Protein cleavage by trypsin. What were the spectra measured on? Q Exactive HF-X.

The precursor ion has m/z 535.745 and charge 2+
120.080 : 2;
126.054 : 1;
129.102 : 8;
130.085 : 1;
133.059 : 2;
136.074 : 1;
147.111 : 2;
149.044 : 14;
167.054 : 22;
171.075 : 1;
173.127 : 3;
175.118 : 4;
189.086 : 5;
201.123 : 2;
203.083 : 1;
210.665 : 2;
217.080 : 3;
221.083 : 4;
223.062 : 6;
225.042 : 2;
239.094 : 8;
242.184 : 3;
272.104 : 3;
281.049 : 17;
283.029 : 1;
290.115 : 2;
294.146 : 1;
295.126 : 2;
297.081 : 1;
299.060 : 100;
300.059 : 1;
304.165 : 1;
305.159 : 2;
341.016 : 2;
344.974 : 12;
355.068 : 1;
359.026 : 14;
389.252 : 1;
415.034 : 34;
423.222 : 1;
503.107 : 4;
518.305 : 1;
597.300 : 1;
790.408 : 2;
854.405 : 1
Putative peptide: SEAGEFGVM[+15.9949]K (0.90)
Calculated mass: 1069.4750 Da; Backbone bonds with an ion: 4 of 9; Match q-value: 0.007; Observed mass: 1069.475 Da
Peak assignments: 147.11 y1; 294.15 y2; 597.30 y5; 854.41 y8; 217.08 b2; 129.10 y1-H2O; 130.09 y1-NH3; 189.09 a2; 120.08 imm(F)